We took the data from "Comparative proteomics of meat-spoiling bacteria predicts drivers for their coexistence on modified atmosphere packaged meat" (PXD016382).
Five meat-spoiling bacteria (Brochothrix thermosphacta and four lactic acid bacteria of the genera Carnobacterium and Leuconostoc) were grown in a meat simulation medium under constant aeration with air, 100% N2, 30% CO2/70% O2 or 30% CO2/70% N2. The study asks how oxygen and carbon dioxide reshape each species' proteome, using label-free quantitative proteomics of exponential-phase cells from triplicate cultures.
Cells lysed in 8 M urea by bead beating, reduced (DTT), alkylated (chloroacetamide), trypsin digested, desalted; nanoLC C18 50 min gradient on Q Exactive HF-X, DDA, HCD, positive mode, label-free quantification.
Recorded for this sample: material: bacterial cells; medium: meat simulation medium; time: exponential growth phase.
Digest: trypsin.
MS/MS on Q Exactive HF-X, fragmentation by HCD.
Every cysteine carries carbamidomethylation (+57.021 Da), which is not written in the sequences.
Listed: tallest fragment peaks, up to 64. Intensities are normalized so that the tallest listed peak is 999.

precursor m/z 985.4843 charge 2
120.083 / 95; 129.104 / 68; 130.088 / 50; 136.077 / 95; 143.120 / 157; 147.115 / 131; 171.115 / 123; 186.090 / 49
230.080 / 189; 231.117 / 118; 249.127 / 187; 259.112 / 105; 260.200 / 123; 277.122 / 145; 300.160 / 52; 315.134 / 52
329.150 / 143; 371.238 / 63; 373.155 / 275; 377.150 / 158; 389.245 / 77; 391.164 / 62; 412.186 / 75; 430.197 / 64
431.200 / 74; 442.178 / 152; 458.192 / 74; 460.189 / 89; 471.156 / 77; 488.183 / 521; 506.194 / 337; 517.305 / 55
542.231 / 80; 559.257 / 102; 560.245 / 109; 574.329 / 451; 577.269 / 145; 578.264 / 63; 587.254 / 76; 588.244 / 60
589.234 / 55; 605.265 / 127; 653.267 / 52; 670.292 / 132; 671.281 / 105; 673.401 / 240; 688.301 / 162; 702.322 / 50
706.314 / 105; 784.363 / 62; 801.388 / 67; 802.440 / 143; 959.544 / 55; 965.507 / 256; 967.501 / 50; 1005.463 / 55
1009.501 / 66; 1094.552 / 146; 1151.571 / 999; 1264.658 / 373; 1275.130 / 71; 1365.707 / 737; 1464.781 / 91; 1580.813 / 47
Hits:
1. EFNDVTLGEYEVGQEIK (99%)
Error: +11.4 ppm
Matched intensity: 81%
Backbone bonds with an ion: 15 of 16
Protein's organism: Carnobacterium maltaromaticum
Order taken from the database: E1-F2
Fragment annotation:
120.083 / 95 <Imm-F>; 129.104 / 68 <y1-18>; 130.088 / 50 <y1-17>; 136.077 / 95 <Imm-Y>; 143.120 / 157 <int LG-28>; 147.115 / 131 <y1>; 171.115 / 123 <int LG>; 186.090 / 49 <int GQ>
230.080 / 189 <int ND>; 231.117 / 118 <?>; 249.127 / 187 <a2>; 259.112 / 105 <b2-18>; 260.200 / 123 <y2>; 277.122 / 145 <b2>; 300.160 / 52 <int LGE>; 315.134 / 52 <int GQE>
329.150 / 143 <int NDV>; 371.238 / 63 <y3-18>; 373.155 / 275 <b3-18>; 377.150 / 158 <int FND>; 389.245 / 77 <y3>; 391.164 / 62 <b3>; 412.186 / 75 <?>; 430.197 / 64 <int NDVT>
431.200 / 74 <?>; 442.178 / 152 <?>; 458.192 / 74 <?>; 460.189 / 89 <?>; 471.156 / 77 <?>; 488.183 / 521 <b4-18>; 506.194 / 337 <b4>; 517.305 / 55 <y4>
542.231 / 80 <?>; 559.257 / 102 <?>; 560.245 / 109 <?>; 574.329 / 451 <y5>; 577.269 / 145 <a5>; 578.264 / 63 <?>; 587.254 / 76 <b5-18>; 588.244 / 60 <b5-17>
589.234 / 55 <?>; 605.265 / 127 <b5>; 653.267 / 52 <?>; 670.292 / 132 <?>; 671.281 / 105 <?>; 673.401 / 240 <y6>; 688.301 / 162 <b6-18>; 702.322 / 50 <?>
706.314 / 105 <b6>; 784.363 / 62 <?>; 801.388 / 67 <b7-18>; 802.440 / 143 <y7>; 959.544 / 55 <?>; 965.507 / 256 <y8>; 967.501 / 50 <?>; 1005.463 / 55 <b9>
1009.501 / 66 <?>; 1094.552 / 146 <y9>; 1151.571 / 999 <y10>; 1264.658 / 373 <y11>; 1275.130 / 71 <?>; 1365.707 / 737 <y12>; 1464.781 / 91 <y13>; 1580.813 / 47 <?>